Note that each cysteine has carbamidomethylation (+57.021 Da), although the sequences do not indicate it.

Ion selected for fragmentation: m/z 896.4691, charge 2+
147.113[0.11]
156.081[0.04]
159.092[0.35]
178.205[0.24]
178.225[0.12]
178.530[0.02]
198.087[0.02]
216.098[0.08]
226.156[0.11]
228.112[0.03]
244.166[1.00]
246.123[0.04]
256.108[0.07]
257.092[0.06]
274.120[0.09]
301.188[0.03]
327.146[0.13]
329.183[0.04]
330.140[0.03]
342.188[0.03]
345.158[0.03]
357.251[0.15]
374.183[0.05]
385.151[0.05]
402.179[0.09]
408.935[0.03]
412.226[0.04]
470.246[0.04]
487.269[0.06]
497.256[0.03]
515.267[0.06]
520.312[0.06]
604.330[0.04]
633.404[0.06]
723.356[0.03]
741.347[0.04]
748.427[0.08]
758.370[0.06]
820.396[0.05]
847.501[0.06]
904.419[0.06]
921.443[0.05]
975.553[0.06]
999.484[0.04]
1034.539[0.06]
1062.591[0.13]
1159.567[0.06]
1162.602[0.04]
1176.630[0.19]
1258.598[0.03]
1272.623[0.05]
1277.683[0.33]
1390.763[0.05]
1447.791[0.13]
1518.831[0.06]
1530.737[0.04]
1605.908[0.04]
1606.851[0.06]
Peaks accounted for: 244.166 -> y2, 159.092 -> immonium W, 1277.683 -> y11, 1176.630 -> y10, 357.251 -> y3, 1447.791 -> y13, 327.146 -> b3-H2O, 1062.591 -> y9, 147.113 -> y1, 226.156 -> y2-H2O, 402.179 -> b4, 274.120 -> b2, 216.098 -> int(TN), 748.427 -> y6, 256.108 -> b2-H2O, 487.269 -> a5, 633.404 -> y5, 515.267 -> b5, 975.553 -> y8, 1518.831 -> y14, 847.501 -> y7, 520.312 -> y4, 1272.623 -> b12, 374.183 -> a4, 1390.763 -> y12, 329.183 -> int(LTN), 246.123 -> a2, 345.158 -> b3, 330.140 -> int(NSQ), 497.256 -> b5-H2O, 198.087 -> int(TN-H2O)
Sequences that fit:
1) WSAGLTNSQVDLYIPK [almost certain, 99%]
Modifications: none; Molecular formula: C82H126N20O25; Intensity explained: 73%; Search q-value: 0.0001

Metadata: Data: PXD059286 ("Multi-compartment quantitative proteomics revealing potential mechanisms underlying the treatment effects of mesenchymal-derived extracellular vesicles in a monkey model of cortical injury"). The sample under study is from Macaca mulatta. The sample: material: depleted plasma; health: cortical injury of primary motor cortex; time: 14 days after injury (before second infusion). Digestion enzyme: trypsin. Spectra were acquired by HCD fragmentation; the instrument was Orbitrap Fusion Lumos.